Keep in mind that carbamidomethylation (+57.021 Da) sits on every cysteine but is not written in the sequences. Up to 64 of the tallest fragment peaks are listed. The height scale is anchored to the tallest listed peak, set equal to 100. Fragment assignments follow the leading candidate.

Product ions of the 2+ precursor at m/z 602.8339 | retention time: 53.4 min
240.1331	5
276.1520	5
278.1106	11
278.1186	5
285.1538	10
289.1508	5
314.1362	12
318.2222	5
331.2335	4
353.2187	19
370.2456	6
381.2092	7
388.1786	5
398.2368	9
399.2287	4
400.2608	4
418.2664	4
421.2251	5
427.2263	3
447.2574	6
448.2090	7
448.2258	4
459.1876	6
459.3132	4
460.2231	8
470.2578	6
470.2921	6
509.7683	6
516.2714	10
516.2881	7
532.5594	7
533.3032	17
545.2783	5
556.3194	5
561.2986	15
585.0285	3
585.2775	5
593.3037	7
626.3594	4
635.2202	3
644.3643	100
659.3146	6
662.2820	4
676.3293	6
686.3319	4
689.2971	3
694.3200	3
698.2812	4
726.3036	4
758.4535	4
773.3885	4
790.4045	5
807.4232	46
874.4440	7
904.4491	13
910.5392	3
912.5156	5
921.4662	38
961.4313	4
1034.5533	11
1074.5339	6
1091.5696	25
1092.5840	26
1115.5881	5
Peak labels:
644.3643 y6
807.4232 y7
921.4662 y8
1091.5696 y10
533.3032 a5
561.2986 b5
904.4491 y8-NH3
314.1362 PES internal
278.1106 NY internal
1034.5533 y9
285.1538 GLN internal
398.2368 b4
874.4440 b8
381.2092 b4-NH3
370.2456 a4
1074.5339 y10-NH3
790.4045 y7-NH3
331.2335 y3
400.2608 y4-H2O
626.3594 y6-H2O
418.2664 y4
Peptide: IGLNYPESIAK (near certain)
Modifications: none
Elemental formula: C55H89N13O17
Theoretical neutral mass: 1203.6499 Da
Precursor mass error: +2.7 ppm
Bonds covered: 7 of 10
Measured neutral mass: 1203.653 Da

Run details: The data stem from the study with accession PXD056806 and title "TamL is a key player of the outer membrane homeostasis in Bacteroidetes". This one is from Flavobacterium johnsoniae. Experimental condition: medium: CYE medium. Protease: trypsin. Instrument: timsTOF Pro.